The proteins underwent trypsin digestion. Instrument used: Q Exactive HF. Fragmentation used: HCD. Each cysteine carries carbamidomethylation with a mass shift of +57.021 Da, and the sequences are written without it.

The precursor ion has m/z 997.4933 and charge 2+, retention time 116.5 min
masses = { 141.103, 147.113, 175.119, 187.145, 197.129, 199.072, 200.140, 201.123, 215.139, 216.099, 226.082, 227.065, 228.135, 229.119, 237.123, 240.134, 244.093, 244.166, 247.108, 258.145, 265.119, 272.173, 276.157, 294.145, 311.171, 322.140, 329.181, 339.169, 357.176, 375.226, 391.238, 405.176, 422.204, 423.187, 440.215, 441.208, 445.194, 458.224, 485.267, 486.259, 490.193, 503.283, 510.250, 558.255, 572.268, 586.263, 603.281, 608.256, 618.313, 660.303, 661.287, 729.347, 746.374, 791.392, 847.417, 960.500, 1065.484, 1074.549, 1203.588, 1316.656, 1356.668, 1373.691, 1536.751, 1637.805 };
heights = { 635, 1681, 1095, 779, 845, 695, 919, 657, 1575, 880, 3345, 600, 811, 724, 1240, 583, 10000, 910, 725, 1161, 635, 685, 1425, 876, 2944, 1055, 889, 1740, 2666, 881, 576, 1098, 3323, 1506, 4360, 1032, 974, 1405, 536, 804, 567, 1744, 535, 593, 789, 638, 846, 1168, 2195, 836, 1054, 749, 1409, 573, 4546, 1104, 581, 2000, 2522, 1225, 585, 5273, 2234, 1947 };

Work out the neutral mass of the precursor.
Applying (m/z − 1.00728) × 2 yields 1992.972 Da.

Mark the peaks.
147.113 y1, 276.157 y2, 375.226 y3, 503.283 y4, 618.313 y5, 746.374 y6, 847.417 y7, 960.500 y8, 1074.549 y9, 1203.588 y10, 1316.656 y11, 1373.691 y12, 1536.751 y13, 1637.805 y14, 244.093 b2, 357.176 b3, 458.224 b4, 791.392 b7, 258.145 y2-H2O, 485.267 y4-H2O, 486.259 y4-NH3, 729.347 y6-NH3, 1356.668 y12-NH3, 226.082 b2-H2O, 227.065 b2-NH3, 339.169 b3-H2O, 440.215 b4-H2O, 603.281 b5-H2O, 660.303 b6-H2O, 661.287 b6-NH3, 216.099 a2, 329.181 a3, 187.145 IT-CO internal, 197.129 IT-H2O internal, 200.140 NI-CO internal, 201.123 VE-CO internal, 215.139 IT internal, 228.135 NI internal, 229.119 VE internal, 237.123 TY-CO internal, 247.108 TY-H2O internal, 265.119 TY internal, 322.140 TYG internal

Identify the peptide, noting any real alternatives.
{"ENITYGLENITQDQVEK": "very strong, 99%"}